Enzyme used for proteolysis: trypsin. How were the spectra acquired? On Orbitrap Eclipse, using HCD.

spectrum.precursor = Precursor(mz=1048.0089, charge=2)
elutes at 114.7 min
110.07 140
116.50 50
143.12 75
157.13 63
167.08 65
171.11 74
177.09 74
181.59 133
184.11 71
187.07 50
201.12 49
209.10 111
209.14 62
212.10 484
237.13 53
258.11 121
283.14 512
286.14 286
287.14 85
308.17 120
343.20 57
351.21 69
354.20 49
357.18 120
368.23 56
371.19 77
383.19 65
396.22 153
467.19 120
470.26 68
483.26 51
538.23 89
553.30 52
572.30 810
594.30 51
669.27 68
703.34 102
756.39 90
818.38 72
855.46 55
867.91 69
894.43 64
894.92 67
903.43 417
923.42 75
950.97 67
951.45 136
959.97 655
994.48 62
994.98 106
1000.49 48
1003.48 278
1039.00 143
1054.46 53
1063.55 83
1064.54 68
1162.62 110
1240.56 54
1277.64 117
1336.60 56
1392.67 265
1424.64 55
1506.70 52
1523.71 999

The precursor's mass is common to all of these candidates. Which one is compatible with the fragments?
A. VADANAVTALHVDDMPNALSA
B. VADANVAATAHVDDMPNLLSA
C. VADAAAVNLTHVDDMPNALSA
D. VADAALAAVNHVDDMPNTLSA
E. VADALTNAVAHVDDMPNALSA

The answer is VADALTNAVAHVDDMPNALSA, option E. Looking at matched b and y ions, we get 16 for A, 7 for B, 16 for C, 7 for D and 20 for E.

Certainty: 0.99
Peak annotations: 110.07 immonium H, 143.12 a2, 171.11 b2, 177.09 y2, 184.11 int. PN-CO, 187.07 int. AD, 201.12 int. LS, 209.10 int. AH, 209.14 int. HV-CO, 212.10 int. PN, 237.13 int. HV, 258.11 int. ADA, 283.14 int. PNA, 286.14 b3, 287.14 int. TNA, 308.17 int. VAH, 343.20 y4-H2O, 357.18 b4, 371.19 int. ADAL, 396.22 int. PNAL, 467.19 int. HVDD, 470.26 b5, 483.26 int. PNALS, 553.30 b6-H2O, 572.30 y6, 703.34 y7, 756.39 b8, 818.38 y8, 855.46 b9, 867.91 b17^2, 894.92 b18-NH3^2, 903.43 b18^2, 950.97 b19-H2O^2, 951.45 b19-NH3^2, 959.97 b19^2, 994.48 b20-H2O^2, 994.98 b20-NH3^2, 1003.48 b20^2, 1039.00 precursor-H2O^2, 1063.55 b11, 1162.62 b12, 1240.56 y12, 1277.64 b13, 1392.67 b14, 1506.70 b15-NH3, 1523.71 b15